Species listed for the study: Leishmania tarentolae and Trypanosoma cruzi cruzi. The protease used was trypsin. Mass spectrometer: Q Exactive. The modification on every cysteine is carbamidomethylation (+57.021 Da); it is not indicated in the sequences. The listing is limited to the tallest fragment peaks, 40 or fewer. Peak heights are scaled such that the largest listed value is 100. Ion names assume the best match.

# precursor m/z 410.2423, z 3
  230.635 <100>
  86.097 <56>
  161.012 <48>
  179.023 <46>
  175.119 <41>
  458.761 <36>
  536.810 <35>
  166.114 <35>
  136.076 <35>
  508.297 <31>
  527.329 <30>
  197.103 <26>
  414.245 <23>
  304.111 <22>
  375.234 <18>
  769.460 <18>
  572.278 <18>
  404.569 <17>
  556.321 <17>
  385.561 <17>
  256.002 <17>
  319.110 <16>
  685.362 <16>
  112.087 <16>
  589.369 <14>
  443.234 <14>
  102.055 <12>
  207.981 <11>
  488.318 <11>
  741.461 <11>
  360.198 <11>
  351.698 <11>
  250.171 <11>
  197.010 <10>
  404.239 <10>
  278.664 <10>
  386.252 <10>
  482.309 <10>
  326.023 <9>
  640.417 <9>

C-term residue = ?
Residue: arginine (R).

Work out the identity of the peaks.
175.119 y(1) +R | 166.114 y(2)++ +R | 230.635 y(3)++ +E | 351.698 y(5)++ +LE | 458.761 y(7)++ +TL | 508.297 y(8)++ +V | 414.245 b(4) | 527.329 b(5) +L | 640.417 b(6) +L | 769.460 b(7) +E | 443.234 y(3)-NH3 | 572.278 y(4)-NH3 | 685.362 y(5)-NH3 | 197.103 b(2)-NH3 | 386.252 a(4) | 741.461 a(7) | 404.239 prec-H2O+++ | 404.569 prec-NH3+++ | 86.097 imm L/I | 102.055 imm E | 112.087 imm R-NH3

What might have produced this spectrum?
GRVTLLEERR
Posterior probability: 99%

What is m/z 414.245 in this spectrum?
m/z 414.245 = b(4); the first 4 residues (GRVT), charge 1+.